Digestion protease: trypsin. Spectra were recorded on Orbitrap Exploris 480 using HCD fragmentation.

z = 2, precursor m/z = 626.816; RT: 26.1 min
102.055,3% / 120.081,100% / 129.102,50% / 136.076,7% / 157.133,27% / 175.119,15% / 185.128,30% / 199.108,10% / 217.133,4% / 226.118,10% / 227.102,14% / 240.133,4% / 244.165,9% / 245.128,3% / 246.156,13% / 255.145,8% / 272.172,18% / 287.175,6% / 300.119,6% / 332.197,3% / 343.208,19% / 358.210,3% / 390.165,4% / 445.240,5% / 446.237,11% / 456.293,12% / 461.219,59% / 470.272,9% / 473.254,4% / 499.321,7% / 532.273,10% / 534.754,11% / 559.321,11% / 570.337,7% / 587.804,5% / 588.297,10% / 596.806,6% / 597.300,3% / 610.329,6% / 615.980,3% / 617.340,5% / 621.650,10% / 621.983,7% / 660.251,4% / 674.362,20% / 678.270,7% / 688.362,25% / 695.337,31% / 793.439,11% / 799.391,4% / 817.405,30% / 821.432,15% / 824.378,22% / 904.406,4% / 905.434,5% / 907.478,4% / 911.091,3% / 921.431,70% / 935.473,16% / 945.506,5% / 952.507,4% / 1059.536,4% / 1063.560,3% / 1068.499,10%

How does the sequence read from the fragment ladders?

Precursor neutral mass is 1251.617 Da (m/z 626.816, charge state 2+).

From a start of water plus a proton (19.018), the y ions read from the C-terminal end:
y2 244.165: +225.147 = a gap, perhaps K + P
y3 358.210: +114.045 = N
y4 445.240: +87.030 = S
y5 532.273: +87.033 = S
y6 695.337: +163.064 = Y
y7 824.378: +129.041 = E
y8 921.431: +97.053 = P
y9 1068.499: +147.068 = F
From the last y ion to the intact peptide (MH+): 184.13 = a gap, perhaps A + L/I

With a proton (1.007) as the starting point, the b ladder from the N-terminus reads:
b2 185.128: +184.121 = a gap, perhaps A + L/I
b3 332.197: +147.069 = F

What the steps support is [184.121 Da]FPEYSSN[225.147 Da]; they leave the rest open.

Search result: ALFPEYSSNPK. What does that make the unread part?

184.121 Da is AL, whose residues add up to 184.121.
225.147 Da is PK, whose residues add up to 225.148.
Whole peptide: calculated 1251.614 Da, measured 1251.617.

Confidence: confident
Peaks accounted for:
ion	m/z
E immonium	102.055
F immonium	120.081
y1-H2O	129.102
Y immonium	136.076
a2	157.133
b2	185.128
internal PE-CO	199.108
internal FP-CO	217.133
internal PE	227.102
y2	244.165
internal FP	245.128
b3	332.197
y3	358.210
internal PEY	390.165
y4	445.240
y8²⁺	461.219
y5	532.273
y9²⁺	534.754
internal PEYSSN	678.270
y6	695.337
y7	824.378
y8-NH3	904.406
y8	921.431
y9	1068.499